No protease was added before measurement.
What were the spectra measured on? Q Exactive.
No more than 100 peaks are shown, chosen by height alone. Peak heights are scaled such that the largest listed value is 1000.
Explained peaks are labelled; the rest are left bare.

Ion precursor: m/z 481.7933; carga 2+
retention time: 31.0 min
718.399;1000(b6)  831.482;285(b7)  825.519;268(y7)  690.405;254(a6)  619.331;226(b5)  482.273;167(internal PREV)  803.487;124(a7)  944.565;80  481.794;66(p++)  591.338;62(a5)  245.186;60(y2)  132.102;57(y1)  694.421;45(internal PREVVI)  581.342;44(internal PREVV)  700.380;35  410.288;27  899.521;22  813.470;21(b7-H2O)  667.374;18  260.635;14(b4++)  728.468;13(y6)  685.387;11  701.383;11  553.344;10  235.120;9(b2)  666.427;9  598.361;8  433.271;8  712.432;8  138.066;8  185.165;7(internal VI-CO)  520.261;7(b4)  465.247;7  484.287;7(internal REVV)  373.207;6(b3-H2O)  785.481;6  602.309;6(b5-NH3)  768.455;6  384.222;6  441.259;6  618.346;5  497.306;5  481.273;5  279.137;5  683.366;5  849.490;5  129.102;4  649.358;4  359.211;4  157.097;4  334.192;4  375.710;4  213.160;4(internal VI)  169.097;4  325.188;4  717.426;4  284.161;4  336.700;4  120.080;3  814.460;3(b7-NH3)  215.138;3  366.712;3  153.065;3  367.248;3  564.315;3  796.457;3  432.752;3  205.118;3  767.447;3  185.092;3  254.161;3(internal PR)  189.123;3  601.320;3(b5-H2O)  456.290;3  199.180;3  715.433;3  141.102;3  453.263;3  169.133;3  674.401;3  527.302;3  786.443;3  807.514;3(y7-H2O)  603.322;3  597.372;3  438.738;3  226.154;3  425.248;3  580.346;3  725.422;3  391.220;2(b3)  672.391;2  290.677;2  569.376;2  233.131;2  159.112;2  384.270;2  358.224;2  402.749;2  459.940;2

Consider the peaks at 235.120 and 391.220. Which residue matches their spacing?
Difference 156.100, in line with arginine (R) (residue mass 156.101).

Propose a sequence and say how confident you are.
HPREVVIL
Estimated confidence: 99%
Also possible: none in contention

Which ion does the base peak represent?
You are looking at b6 at m/z 718.399, which corresponds to the first 6 residues (HPREVV), charge 1+.

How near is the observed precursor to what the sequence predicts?
The theoretical m/z is 481.7927, which gives an error of +1.2 ppm.